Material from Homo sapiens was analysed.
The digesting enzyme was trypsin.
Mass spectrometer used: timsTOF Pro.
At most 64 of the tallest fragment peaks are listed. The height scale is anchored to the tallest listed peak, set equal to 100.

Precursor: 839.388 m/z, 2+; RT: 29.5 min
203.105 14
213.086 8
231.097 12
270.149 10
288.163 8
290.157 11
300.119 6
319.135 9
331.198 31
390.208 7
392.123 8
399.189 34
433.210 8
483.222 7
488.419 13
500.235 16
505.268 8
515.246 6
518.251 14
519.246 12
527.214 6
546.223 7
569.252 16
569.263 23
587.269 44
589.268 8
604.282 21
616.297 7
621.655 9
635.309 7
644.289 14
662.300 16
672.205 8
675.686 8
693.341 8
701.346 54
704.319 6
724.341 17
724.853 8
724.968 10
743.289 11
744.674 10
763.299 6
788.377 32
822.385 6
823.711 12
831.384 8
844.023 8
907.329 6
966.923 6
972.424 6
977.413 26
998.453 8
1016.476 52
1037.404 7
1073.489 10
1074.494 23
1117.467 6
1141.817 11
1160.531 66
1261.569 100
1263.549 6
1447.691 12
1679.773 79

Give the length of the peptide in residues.
Peptide length = 17 residues.

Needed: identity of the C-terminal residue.
Lysine, K.

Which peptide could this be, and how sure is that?
TESVTSGPMSPEGSPSK
Confidence: almost certain

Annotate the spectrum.
m/z 331.198: y3
m/z 604.282: y6
m/z 701.346: y7
m/z 788.377: y8
m/z 1016.476: y10
m/z 1073.489: y11
m/z 1160.531: y12
m/z 1261.569: y13
m/z 1447.691: y15
m/z 724.341: y15^2
m/z 231.097: b2
m/z 518.251: b5
m/z 662.300: b7
m/z 977.413: b10
m/z 1074.494: b11
m/z 998.453: y10-H2O
m/z 213.086: b2-H2O
m/z 300.119: b3-H2O
m/z 399.189: b4-H2O
m/z 500.235: b5-H2O
m/z 587.269: b6-H2O
m/z 644.289: b7-H2O
m/z 203.105: a2

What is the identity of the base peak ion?
The ion y13 accounts for m/z 1261.569: the last 13 residues (TSGPMSPEGSPSK), charge 1+.

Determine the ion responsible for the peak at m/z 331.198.
Peak at m/z 331.198, assigned y3: the last 3 residues (PSK), charge 1+.

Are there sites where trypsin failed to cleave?
None were missed.

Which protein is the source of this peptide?
Beta-adducin (ADD2, P35612), residues 684 to 700.